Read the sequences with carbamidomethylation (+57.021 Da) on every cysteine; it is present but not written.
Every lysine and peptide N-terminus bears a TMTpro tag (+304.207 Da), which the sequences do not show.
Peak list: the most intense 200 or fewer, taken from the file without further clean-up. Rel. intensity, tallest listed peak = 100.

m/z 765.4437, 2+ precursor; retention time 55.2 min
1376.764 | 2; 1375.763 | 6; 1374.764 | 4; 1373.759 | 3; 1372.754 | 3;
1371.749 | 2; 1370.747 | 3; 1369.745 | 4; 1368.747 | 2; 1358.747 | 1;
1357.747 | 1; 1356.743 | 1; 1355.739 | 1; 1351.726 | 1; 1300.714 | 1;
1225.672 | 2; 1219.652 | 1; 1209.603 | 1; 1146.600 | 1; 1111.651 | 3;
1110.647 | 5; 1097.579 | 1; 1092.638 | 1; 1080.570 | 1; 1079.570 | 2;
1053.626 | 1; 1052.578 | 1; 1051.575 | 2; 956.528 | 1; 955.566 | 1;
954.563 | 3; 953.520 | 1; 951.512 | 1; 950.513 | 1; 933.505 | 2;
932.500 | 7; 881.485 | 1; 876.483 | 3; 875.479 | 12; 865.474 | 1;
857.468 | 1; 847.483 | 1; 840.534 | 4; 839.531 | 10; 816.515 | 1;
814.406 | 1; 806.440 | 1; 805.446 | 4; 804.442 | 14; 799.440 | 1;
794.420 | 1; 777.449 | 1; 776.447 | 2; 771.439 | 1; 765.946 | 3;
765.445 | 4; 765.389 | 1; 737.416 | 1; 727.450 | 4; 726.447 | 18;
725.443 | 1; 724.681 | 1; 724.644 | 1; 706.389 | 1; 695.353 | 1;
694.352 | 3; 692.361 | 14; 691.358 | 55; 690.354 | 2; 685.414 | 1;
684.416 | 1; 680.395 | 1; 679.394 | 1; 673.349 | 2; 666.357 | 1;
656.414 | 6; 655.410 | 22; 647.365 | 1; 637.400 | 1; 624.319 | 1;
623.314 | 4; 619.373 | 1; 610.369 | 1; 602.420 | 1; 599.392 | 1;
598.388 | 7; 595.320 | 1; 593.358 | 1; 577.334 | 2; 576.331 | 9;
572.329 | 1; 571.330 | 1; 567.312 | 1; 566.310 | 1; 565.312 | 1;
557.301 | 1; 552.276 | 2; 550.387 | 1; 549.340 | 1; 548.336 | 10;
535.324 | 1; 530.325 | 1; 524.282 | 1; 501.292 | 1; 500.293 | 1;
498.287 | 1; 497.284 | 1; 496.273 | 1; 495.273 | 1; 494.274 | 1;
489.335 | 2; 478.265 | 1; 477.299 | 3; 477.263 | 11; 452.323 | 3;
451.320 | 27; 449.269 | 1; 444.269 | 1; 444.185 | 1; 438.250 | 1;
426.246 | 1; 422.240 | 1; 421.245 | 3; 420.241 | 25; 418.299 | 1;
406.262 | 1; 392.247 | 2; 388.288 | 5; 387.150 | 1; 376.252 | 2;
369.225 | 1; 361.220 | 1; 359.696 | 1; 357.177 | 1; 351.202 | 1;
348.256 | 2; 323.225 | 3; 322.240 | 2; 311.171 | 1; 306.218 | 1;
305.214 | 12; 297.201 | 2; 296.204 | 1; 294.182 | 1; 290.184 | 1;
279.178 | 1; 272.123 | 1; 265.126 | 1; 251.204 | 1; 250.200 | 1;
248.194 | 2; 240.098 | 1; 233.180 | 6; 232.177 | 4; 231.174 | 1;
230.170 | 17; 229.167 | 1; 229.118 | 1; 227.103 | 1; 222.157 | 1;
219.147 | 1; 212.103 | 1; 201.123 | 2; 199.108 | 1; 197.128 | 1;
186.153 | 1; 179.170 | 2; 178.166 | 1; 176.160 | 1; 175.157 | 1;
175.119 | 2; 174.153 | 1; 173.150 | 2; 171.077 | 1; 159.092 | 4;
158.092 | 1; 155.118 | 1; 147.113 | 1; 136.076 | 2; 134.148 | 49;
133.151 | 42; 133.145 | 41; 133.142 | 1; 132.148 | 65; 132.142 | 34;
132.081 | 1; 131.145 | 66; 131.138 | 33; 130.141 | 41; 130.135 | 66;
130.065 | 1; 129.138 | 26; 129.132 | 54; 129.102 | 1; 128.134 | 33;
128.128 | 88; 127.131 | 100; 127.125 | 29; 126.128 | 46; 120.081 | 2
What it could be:
* DGVDIAGFK 0.99
Formula: C57[13C]14H114N12[15N]4O20
Monoisotopic mass: 1528.8746 Da
Precursor mass error: -1.2 ppm
Share of listed intensity explained: 86%
Cleavages seen: 8 of 8
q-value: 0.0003
Neutral mass: 1528.873 Da
Residues whose order the peaks leave open: none
Peak labels:
mz,ion
120.081,imm F
126.128,tag reporter
127.125,tag reporter
127.131,tag reporter
128.128,tag reporter
128.134,tag reporter
129.132,tag reporter
129.138,tag reporter
130.135,tag reporter
130.141,tag reporter
131.138,tag reporter
131.145,tag reporter
132.142,tag reporter
132.148,tag reporter
133.142,tag reporter
133.145,tag reporter
133.151,tag reporter
134.148,tag reporter
201.123,internal DI-CO
229.118,internal DI
272.123,internal GVD
305.214,intact tag
306.218,intact tag M+1
357.177,internal DIAG
392.247,a1
420.241,b1
421.245,b1 M+1
449.269,a2
451.320,y1
452.323,y1 M+1
477.263,b2
478.265,b2 M+1
548.336,a3
549.340,a3 M+1
576.331,b3
577.334,b3 M+1
598.388,y2
599.392,y2 M+1
637.400,y3-H2O
655.410,y3
656.414,y3 M+1
673.349,b4-H2O
691.358,b4
692.361,b4 M+1
726.447,y4
727.450,y4 M+1
765.445,precursor²⁺
765.946,precursor²⁺ M+1
776.447,a5
777.449,a5 M+1
804.442,b5
805.446,b5 M+1
839.531,y5
840.534,y5 M+1
847.483,a6
857.468,b6-H2O
875.479,b6
876.483,b6 M+1
932.500,b7
933.505,b7 M+1
954.563,y6
955.566,y6 M+1
1051.575,a8
1052.578,a8 M+1
1053.626,y7
1079.570,b8
1080.570,b8 M+1
1092.638,y8-H2O
1110.647,y8
1111.651,y8 M+1

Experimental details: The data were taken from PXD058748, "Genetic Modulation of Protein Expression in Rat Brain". The sample derives from Rattus norvegicus. Experimental condition: material: whole brain. The protein sample was treated with trypsin for digestion. The mass spectrometer used was Orbitrap Fusion, with HCD as the fragmentation method.